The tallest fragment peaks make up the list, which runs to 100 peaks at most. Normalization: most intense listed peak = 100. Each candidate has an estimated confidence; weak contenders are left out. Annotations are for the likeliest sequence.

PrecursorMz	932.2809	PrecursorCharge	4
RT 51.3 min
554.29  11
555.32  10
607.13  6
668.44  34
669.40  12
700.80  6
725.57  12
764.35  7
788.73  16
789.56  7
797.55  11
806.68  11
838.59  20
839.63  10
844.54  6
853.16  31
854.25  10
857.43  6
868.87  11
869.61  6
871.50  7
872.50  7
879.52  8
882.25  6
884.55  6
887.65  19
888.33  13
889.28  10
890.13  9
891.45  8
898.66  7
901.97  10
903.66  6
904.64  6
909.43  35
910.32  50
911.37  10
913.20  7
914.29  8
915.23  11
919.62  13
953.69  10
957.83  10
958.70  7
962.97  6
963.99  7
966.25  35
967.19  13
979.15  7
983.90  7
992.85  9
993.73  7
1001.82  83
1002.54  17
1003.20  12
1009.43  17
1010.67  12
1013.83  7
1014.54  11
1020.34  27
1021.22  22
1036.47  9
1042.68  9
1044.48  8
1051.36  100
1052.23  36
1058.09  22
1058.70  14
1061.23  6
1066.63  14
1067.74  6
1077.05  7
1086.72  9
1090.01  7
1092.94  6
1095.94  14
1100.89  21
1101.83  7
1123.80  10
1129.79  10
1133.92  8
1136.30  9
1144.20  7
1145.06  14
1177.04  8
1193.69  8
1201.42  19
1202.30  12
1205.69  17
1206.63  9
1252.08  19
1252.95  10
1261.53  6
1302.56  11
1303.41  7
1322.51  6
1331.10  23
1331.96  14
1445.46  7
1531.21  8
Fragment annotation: no assignments
Peptide: no peptide assigned
Precursor neutral mass: 3725.094 Da

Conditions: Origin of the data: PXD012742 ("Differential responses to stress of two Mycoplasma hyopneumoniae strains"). The study's record names Mesomycoplasma hyopneumoniae J and Mesomycoplasma hyopneumoniae 7448. Conditions of this sample: strain: 7448; treatment: control (no stress). The peptides come from proteins digested with trypsin. Instrument and fragmentation method: LTQ Orbitrap Elite, CID. MS2 resolution: low (0.5 m/z tolerance).